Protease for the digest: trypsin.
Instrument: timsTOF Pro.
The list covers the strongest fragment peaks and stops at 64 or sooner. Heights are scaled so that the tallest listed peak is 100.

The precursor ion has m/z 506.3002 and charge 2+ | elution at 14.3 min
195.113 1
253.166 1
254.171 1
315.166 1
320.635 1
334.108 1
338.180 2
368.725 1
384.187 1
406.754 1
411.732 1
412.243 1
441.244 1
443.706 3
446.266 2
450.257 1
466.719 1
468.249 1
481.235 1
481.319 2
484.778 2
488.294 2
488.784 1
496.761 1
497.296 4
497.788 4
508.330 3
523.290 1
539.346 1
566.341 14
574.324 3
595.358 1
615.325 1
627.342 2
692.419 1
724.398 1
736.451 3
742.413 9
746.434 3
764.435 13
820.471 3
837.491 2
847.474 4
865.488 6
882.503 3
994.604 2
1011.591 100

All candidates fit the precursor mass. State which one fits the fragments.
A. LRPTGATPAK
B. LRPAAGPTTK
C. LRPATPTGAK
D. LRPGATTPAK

Candidate B, LRPAAGPTTK. The b and y ions that match come to 2 for A, 6 for B, 3 for C and 2 for D.

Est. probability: 99%
Fragment ions:
ion	m/z
b2-NH3	253.166
y9-NH3(2+)	441.244
y4	446.266
precursor-H2O(2+)	497.296
precursor-NH3(2+)	497.788
b6	566.341
y6	574.324
y7-H2O	627.342
y8-H2O	724.398
a8	736.451
y8	742.413
b8-H2O	746.434
b8	764.435
a9	837.491
b9-H2O	847.474
b9	865.488
precursor	1011.591